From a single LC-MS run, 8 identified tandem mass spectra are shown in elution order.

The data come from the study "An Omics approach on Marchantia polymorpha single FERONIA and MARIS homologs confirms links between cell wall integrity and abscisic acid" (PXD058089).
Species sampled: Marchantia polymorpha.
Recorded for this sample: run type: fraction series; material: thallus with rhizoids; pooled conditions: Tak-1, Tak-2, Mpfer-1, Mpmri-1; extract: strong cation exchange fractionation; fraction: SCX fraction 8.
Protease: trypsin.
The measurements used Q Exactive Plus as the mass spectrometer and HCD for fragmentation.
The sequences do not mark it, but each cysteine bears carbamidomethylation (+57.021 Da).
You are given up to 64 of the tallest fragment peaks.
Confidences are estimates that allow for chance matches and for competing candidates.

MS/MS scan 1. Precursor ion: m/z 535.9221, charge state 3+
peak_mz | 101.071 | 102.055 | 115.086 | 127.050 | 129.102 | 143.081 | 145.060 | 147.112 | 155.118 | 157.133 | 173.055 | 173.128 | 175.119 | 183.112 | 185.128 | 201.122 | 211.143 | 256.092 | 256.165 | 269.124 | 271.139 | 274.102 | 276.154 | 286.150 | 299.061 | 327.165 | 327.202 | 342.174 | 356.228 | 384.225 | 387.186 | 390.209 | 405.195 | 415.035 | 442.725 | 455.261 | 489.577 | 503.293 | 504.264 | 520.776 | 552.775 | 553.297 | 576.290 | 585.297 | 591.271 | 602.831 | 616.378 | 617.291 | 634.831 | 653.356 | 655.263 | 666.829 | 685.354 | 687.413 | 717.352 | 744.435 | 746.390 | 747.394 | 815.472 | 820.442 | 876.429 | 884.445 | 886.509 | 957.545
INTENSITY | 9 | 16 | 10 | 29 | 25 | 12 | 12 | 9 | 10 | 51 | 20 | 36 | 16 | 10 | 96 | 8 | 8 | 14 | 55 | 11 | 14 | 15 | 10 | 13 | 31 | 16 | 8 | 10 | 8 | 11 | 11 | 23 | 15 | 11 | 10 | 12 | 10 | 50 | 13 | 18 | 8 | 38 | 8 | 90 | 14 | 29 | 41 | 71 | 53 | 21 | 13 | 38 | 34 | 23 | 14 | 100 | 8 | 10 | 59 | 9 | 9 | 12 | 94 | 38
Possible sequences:
  GDTVERPPVWM[Oxidation]M[Oxidation]R, 90%
Elemental formula: C68H108N20O21S2
Precursor mass error: +0.3 ppm
Share of listed intensity explained: 29%
Precursor neutral mass: 1604.744 Da
Residues the ladder does not order: G1-D2, R6-V9, W10-M12
Ion assignments:
imm. E 102.055
a(2) 145.060
b(2) 173.055
y(1) 175.119
b(3)-H2O 256.092
b(3) 274.102
y(8)-CH4SO++ 520.776
y(8)++ 552.775
y(9)-CH4SO++ 585.297
y(4)-CH4SO 591.271
y(9)++ 617.291
y(10)-CH4SO++ 634.831
y(4) 655.263
y(10)++ 666.829
y(11)-CH4SO++ 685.354
y(11)++ 717.352
y(7)-CH4SO 884.445

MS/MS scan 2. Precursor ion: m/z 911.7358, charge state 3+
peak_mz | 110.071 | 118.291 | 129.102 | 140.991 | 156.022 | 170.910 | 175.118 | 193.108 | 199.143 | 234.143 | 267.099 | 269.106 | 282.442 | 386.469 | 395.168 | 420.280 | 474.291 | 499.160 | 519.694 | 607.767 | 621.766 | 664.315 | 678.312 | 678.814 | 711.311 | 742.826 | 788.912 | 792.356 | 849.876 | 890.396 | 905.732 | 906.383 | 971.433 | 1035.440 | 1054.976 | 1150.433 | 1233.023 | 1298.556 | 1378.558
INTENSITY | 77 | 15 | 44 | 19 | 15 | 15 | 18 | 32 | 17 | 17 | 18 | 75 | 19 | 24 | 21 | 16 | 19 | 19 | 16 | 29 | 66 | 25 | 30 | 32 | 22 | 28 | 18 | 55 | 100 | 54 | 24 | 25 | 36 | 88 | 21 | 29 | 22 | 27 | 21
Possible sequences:
  HMDDLVGHAEHLEVDPDVM[Oxidation]DNNSK, 90%
Elemental formula: C112H173N33O43S2
Precursor mass error: +1.8 ppm
Share of listed intensity explained: 71%
Precursor neutral mass: 2732.186 Da
Residues the ladder does not order: L5-V6, G7-H11, P16-N22, S23-K24
Ion assignments:
imm. H 110.071
y(1)-H2O 129.102
y(2) 234.143
b(2) 269.106
GHAE internal 395.168
b(4) 499.160
b(11)++ 621.766
b(12)++ 678.312
b(12)++ iso1 678.814
b(6) 711.311
b(13)++ 742.826
b(14)++ 792.356
b(15)++ 849.876
precursor-CH4SO+++ 890.396
precursor-H2O+++ 905.732
y(16)-NH3++ 906.383
y(9)-CH4SO 971.433
y(9) 1035.440
y(22)++ 1233.023
y(23)++ 1298.556
y(12) 1378.558

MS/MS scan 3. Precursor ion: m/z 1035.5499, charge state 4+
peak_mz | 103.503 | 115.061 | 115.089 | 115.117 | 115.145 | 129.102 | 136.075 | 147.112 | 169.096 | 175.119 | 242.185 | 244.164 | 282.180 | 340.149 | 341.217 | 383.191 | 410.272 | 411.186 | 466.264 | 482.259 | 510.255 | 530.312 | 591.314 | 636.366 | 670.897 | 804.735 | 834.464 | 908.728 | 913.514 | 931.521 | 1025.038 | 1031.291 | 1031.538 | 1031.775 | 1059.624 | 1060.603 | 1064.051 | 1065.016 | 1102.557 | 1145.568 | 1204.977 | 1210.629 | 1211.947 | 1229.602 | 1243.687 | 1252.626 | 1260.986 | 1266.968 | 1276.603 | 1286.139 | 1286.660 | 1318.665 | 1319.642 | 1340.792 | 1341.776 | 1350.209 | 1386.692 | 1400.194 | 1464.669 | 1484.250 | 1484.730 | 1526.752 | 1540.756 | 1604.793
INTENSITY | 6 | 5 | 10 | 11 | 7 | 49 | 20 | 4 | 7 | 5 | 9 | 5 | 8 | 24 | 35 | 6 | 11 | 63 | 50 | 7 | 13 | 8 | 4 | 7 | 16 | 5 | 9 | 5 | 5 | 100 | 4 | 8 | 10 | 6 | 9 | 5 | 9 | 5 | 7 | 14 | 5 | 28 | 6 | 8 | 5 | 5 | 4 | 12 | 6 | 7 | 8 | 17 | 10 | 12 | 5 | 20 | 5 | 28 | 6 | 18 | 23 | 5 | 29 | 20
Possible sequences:
  [Gln->pyro-Glu]-QEVAVPETTEELTRPSRPLSPYTAYPALKPPTPPTPPK, 90%
Elemental formula: C189H296N46O58
Precursor mass error: +1.9 ppm
Share of listed intensity explained: 73%
Precursor neutral mass: 4138.170 Da
Residues the ladder does not order: Q1-V3, P6-S20, P21-A24, P26-A27, P31-T32, P33-T35
Ion assignments:
y(1)-H2O 129.102
imm. Y 136.075
y(1) 147.112
PA internal 169.096
LK internal 242.185
y(2) 244.164
PAL internal 282.180
b(3) 340.149
y(3) 341.217
a(4) 383.191
PALK internal 410.272
b(4) 411.186
y(9)++ 466.264
a(5) 482.259
b(5) 510.255
y(10)++ 530.312
PPTPPT internal 591.314
y(6) 636.366
y(13)++ 670.897
y(8) 834.464
y(9)-H2O 913.514
y(9) 931.521
precursor-NH3++++ 1031.291
precursor-NH3++++ iso1 1031.538
y(10) 1059.624
b(20)++ 1102.557
y(33)+++ 1210.629
y(34)+++ 1243.687
b(35)+++ 1266.968
b(24)++ 1318.665
y(13) 1340.792
b(25)++ 1400.194
b(27)++ 1484.250
b(28)++ 1540.756

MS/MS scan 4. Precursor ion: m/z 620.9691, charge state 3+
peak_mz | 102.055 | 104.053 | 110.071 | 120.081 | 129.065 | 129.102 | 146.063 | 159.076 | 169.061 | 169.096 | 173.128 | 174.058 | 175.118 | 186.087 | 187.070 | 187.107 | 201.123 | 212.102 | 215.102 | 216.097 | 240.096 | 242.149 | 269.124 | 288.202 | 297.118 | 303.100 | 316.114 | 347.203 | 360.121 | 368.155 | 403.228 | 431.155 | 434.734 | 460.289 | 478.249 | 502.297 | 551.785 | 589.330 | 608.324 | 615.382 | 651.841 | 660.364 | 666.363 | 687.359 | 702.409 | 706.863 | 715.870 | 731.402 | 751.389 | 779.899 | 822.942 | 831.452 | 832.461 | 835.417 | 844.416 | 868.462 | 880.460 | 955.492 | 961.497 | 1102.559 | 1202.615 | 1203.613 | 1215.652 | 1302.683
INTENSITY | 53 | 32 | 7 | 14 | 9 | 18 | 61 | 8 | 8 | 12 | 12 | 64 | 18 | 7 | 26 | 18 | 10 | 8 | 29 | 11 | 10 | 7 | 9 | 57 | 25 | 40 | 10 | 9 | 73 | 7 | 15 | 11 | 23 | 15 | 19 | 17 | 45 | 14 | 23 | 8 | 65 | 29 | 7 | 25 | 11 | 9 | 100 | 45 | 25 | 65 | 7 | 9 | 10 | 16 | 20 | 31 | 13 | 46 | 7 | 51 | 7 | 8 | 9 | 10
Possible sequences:
  [Acetyl]-MEGAGASIFSHAAELATR, 99%
Elemental formula: C79H125N23O27S
Precursor mass error: +1.0 ppm
Share of listed intensity explained: 78%
Precursor neutral mass: 1859.885 Da
Residues the ladder does not order: A16-T17
Ion assignments:
imm. E 102.055
imm. M 104.053
imm. H 110.071
imm. F 120.081
GA internal 129.065
a(1) 146.063
AS internal 159.076
EG-H2O internal 169.061
SI-CO internal 173.128
b(1) 174.058
y(1) 175.118
GAG internal 186.087
EG internal 187.070
SI internal 201.123
GAS internal 216.097
b(2) 303.100
y(3) 347.203
b(3) 360.121
b(4) 431.155
y(8)++ 434.734
y(4) 460.289
y(9)++ 478.249
y(10)++ 551.785
y(5) 589.330
y(11)++ 608.324
y(12)++ 651.841
y(6) 660.364
y(13)++ 687.359
y(14)-H2O++ 706.863
y(14)++ 715.870
y(7) 731.402
y(15)++ 751.389
y(16)++ 779.899
y(17)-H2O++ 835.417
y(17)++ 844.416
y(8) 868.462
y(9) 955.492
y(10) 1102.559
y(11) 1215.652
y(12) 1302.683
Looks chimeric with: VDAEIKEIEESLVDLR, charge 3, m/z 620.00; its peaks: b(2) 215.102, y(2) 288.202, y(3) 403.228, y(4) 502.297, y(5) 615.382, y(6) 702.409, y(7) 831.452, y(10) 1202.615

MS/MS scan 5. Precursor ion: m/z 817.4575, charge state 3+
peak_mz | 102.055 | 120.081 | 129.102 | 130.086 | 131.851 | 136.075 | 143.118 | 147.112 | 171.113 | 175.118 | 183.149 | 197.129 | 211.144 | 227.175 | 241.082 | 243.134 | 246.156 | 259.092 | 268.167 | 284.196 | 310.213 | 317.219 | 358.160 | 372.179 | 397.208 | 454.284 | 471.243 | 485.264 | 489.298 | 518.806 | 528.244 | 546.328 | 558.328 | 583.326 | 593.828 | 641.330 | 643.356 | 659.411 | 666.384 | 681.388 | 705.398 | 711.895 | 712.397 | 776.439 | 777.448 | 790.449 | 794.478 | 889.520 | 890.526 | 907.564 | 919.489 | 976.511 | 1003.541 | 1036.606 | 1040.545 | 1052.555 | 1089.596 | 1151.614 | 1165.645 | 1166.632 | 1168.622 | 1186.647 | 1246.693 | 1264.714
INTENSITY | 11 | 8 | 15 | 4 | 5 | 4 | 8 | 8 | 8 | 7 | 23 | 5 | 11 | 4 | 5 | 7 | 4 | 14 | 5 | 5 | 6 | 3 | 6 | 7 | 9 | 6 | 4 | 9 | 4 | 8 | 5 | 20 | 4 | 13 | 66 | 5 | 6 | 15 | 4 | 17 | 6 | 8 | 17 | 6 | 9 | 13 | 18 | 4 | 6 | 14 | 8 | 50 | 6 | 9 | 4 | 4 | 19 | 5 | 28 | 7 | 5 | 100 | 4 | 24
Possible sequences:
  IKNEPVLIEEVPLGEMIGTAGIK, 99%
Elemental formula: C110H188N26O34S
Precursor mass error: +0.2 ppm
Share of listed intensity explained: 86%
Precursor neutral mass: 2449.351 Da
Residues the ladder does not order: I1-E4, P5-V6, T19-A20, G21-I22
Ion assignments:
imm. E 102.055
y(1)-H2O 129.102
y(1)-NH3 130.086
LG-CO internal 143.118
y(1) 147.112
LG internal 171.113
PL-CO internal 183.149
PV internal 197.129
PL internal 211.144
LI internal 227.175
EE-H2O internal 241.082
IE internal 243.134
EE internal 259.092
PLG internal 268.167
PVL internal 310.213
y(3) 317.219
EEV internal 358.160
IEE internal 372.179
PLGE internal 397.208
b(8)++ 454.284
IEEV internal 471.243
b(4) 485.264
y(5) 489.298
b(9)++ 518.806
PLGEM internal 528.244
y(6) 546.328
b(10)++ 583.326
y(12)++ 593.828
PLGEMI internal 641.330
y(13)++ 643.356
y(7) 659.411
b(6) 681.388
b(7)-NH3 777.448
y(8) 790.449
b(7) 794.478
b(8)-NH3 890.526
b(8) 907.564
y(9) 919.489
y(10) 976.511
b(9) 1036.606
y(11) 1089.596
b(10) 1165.645
y(12)-H2O 1168.622
y(12) 1186.647
b(11)-H2O 1246.693
b(11) 1264.714

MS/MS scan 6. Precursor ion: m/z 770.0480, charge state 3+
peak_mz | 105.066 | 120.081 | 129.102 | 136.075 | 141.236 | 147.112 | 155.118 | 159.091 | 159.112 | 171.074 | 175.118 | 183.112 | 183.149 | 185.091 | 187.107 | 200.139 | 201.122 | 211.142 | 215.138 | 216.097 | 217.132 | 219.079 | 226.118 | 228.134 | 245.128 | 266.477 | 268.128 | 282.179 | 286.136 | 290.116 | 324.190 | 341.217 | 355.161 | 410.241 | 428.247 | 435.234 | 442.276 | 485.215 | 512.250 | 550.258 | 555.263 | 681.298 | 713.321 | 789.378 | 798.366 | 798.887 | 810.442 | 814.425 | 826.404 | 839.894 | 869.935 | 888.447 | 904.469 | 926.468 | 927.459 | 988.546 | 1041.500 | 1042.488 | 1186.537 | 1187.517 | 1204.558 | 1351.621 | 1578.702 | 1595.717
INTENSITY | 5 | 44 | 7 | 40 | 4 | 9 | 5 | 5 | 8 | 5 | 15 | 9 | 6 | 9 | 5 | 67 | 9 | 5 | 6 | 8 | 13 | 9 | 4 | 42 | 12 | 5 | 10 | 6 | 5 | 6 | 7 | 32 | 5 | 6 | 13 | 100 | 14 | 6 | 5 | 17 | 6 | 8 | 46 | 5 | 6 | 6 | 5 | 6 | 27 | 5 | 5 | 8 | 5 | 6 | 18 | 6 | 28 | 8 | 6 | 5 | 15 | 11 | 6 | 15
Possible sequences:
  NLLSPSTPFFYNTLYDPYR, 99%
Elemental formula: C110H154N24O31
Precursor mass error: +0.4 ppm
Share of listed intensity explained: 77%
Precursor neutral mass: 2307.122 Da
Residues the ladder does not order: N1-L2, P5-T7, P17-Y18
Ion assignments:
imm. F 120.081
imm. Y 136.075
y(1) 175.118
LS-H2O internal 183.112
SP internal 185.091
a(2) 200.139
LS internal 201.122
TL internal 215.138
NT internal 216.097
PF-CO internal 217.132
b(2) 228.134
PF internal 245.128
PST-H2O internal 268.128
PST internal 286.136
b(3)-NH3 324.190
b(3) 341.217
b(4)-H2O 410.241
b(4) 428.247
y(3) 435.234
y(8)-H2O++ 512.250
y(4) 550.258
y(5) 713.321
y(12)-H2O++ 789.378
y(12)++ 798.366
b(8) 810.442
y(6) 826.404
y(13)-H2O++ 839.894
y(7) 927.459
y(8) 1041.500
y(9)-H2O 1186.537
y(9)-NH3 1187.517
y(9) 1204.558
y(10) 1351.621
y(12)-NH3 1578.702

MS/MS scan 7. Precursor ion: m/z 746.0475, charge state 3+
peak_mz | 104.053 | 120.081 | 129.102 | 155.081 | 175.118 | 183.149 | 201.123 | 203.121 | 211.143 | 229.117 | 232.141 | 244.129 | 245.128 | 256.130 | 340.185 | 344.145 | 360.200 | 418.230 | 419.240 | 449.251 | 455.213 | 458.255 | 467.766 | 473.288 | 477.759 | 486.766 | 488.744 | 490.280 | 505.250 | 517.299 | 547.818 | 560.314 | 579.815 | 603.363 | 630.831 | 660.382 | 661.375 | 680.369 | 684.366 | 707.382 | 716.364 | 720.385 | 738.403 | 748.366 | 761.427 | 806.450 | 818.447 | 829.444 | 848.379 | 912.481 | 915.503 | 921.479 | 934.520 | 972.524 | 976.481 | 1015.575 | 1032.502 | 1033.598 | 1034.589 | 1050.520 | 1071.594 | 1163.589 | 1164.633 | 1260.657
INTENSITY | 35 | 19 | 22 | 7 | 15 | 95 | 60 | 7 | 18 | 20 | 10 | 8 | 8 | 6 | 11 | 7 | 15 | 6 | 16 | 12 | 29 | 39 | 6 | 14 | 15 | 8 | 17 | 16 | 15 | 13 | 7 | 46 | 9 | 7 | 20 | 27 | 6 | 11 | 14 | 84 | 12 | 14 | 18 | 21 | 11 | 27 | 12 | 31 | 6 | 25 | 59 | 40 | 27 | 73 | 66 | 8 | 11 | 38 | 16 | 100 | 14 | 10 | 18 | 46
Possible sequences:
  DLDKPFLM[Oxidation]PIEDVFSIQGR, 99%
Elemental formula: C101H158N24O31S
Precursor mass error: -1.7 ppm
Share of listed intensity explained: 60%
Precursor neutral mass: 2235.121 Da
Residues the ladder does not order: D1-L2, K4-F6, P9-I10
Ion assignments:
imm. M 104.053
imm. F 120.081
y(1) 175.118
PI-CO internal 183.149
a(2) 201.123
PI internal 211.143
b(2) 229.117
y(2) 232.141
DK internal 244.129
PF internal 245.128
PIE internal 340.185
b(3) 344.145
y(3) 360.200
b(4)-NH3 455.213
y(4) 473.288
b(8)++ 488.744
PFLM[Oxidation] internal 505.250
y(5) 560.314
y(11)++ 630.831
y(6) 707.382
b(6) 716.364
y(7) 806.450
b(7) 829.444
b(8)-CH4SO 912.481
y(8) 921.479
b(8) 976.481
y(9)-H2O 1032.502
y(9) 1050.520
y(11) 1260.657

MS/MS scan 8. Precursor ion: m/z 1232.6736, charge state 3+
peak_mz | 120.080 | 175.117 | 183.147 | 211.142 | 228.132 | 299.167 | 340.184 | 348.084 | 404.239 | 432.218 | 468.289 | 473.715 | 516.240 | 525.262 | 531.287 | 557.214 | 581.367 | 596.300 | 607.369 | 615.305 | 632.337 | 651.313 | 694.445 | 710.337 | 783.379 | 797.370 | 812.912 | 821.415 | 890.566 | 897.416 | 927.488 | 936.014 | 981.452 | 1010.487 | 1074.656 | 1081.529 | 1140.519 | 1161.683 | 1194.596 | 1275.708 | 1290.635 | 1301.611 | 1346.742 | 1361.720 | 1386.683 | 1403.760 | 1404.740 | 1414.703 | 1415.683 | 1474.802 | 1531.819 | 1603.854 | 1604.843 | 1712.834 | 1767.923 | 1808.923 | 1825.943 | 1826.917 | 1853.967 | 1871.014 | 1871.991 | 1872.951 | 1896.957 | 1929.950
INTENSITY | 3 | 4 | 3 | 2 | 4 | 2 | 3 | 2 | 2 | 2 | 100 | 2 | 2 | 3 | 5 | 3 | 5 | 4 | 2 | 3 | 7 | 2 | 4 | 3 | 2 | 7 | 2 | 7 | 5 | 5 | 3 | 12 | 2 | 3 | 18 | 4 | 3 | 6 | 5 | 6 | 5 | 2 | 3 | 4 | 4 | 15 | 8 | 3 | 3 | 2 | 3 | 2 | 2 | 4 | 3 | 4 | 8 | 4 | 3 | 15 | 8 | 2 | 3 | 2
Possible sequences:
  QVGFVTPGEGTDLINLAIPLEQGANSPSPVLIPPVR, 90%
Elemental formula: C167H271N43O51
Precursor mass error: +1.5 ppm
Share of listed intensity explained: 71%
Precursor neutral mass: 3694.999 Da
Residues the ladder does not order: Q1-V2, G3-F4, P7-L13, N15-I18, P19-E21, P27-S28, P29-V30, P33-V35
Ion assignments:
imm. F 120.080
y(1) 175.117
IP-CO internal 183.147
IP internal 211.142
b(2) 228.132
NLA internal 299.167
PLE internal 340.184
b(4) 432.218
y(4) 468.289
PLEQG internal 525.262
b(5) 531.287
PGEGTD internal 557.214
y(5) 581.367
PLEQGA internal 596.300
PSPVLI internal 607.369
b(6)-NH3 615.305
b(6) 632.337
y(6) 694.445
y(8) 890.566
y(18)-NH3++ 927.488
y(18)++ 936.014
y(10) 1074.656
y(11) 1161.683
y(12) 1275.708
b(13) 1301.611
y(13) 1346.742
y(14) 1403.760
b(14) 1414.703
y(15) 1531.819
b(18)-NH3 1808.923
b(18) 1825.943
y(18)-NH3 1853.967
y(18) 1871.014